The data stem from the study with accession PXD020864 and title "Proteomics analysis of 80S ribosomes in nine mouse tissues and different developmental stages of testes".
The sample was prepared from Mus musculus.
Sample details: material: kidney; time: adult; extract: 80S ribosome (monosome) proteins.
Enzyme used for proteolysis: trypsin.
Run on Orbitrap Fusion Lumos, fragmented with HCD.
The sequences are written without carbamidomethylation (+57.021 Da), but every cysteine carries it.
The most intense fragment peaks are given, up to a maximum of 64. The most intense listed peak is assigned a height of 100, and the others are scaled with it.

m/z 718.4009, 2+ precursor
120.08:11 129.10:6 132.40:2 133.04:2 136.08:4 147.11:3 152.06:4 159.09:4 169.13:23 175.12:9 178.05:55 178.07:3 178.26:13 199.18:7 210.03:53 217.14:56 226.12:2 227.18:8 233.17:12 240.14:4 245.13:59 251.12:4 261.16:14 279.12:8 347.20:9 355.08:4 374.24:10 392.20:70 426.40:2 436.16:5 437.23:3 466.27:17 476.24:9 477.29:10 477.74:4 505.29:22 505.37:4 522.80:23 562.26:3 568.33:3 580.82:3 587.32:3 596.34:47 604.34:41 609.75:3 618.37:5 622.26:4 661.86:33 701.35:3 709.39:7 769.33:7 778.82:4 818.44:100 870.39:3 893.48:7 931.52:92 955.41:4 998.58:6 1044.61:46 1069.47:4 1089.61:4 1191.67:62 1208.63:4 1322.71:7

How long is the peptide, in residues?
Number of residues: 12.

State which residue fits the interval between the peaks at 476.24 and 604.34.
gap=128.10; residue=lysine (K); residue mass=128.09

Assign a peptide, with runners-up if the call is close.
* IMFLLVDKETAR 99%

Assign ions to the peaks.
120.08 (imm(F)) | 175.12 (y1) | 199.18 (LL-CO internal) | 217.14 (a2) | 227.18 (LL internal) | 233.17 (FL-CO internal) | 245.13 (b2) | 251.12 (MF-CO internal) | 261.16 (FL internal) | 279.12 (MF internal) | 347.20 (y3) | 374.24 (FLL internal) | 392.20 (b3) | 466.27 (y8^2+) | 476.24 (y4) | 477.29 (a4) | 505.29 (b4) | 522.80 (y9^2+) | 587.32 (y5-NH3) | 596.34 (y10^2+) | 604.34 (y5) | 618.37 (b5) | 661.86 (y11^2+) | 701.35 (y6-H2O) | 709.39 (precursor-H2O^2+) | 818.44 (y7) | 931.52 (y8) | 1044.61 (y9) | 1089.61 (b9) | 1191.67 (y10) | 1322.71 (y11)

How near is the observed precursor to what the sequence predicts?
The calculated m/z is 718.4025, so the error is -2.2 ppm.

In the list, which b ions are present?
b2, b3, b4, b5 and b9.

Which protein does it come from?
Na(+)/H(+) exchange regulatory cofactor NHE-RF3 (Pdzk1, Q9JIL4), residues 207 to 218.

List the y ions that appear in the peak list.
y1, y3, y4, y5, y7, y8, y9, y10 and y11.